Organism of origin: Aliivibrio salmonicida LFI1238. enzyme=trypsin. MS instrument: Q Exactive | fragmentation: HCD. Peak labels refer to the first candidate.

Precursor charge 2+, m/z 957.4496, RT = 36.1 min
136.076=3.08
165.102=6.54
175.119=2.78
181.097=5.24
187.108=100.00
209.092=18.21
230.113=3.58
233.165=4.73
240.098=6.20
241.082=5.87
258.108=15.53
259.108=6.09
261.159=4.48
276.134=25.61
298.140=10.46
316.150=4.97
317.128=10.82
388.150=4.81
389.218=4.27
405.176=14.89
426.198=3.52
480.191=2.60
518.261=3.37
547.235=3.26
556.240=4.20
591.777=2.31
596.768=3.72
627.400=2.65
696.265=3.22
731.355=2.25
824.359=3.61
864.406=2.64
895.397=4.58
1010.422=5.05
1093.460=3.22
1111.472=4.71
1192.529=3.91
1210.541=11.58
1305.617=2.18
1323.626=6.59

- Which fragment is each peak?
  - y2 +PA, 187.108
- y3 +E, 316.150
- b3 +MGQ, 317.128
- b4 +Y, 480.191
- b6 +TD, 696.265
- b7 +K, 824.359
- b8 +A, 895.397
- b9 +D, 1010.422
- b10 +T, 1111.472
- b10 2+, 556.240
- b11 +V, 1210.541
- b12 +I, 1323.626
- b15 2+ +FQE, 864.406
- y3-H2O, 298.140
- y4-H2O, 426.198
- b10-H2O, 1093.460
- b10-H2O 2+, 547.235
- b11-H2O, 1192.529
- b11-H2O 2+, 596.768
- b12-H2O, 1305.617
- QE-CO internal, 230.113
- IF-CO internal, 233.165
- QE-H2O internal, 240.098
- QE internal, 258.108
- IF internal, 261.159
- FQ internal, 276.134
- IFQ internal, 389.218
- FQE internal, 405.176
- IFQE internal, 518.261
- immonium Y, 136.076

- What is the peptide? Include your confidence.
  MGQYTDKADTVIFQEPA (prob. 0.99)

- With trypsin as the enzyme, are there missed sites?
  The count is 1, after K7.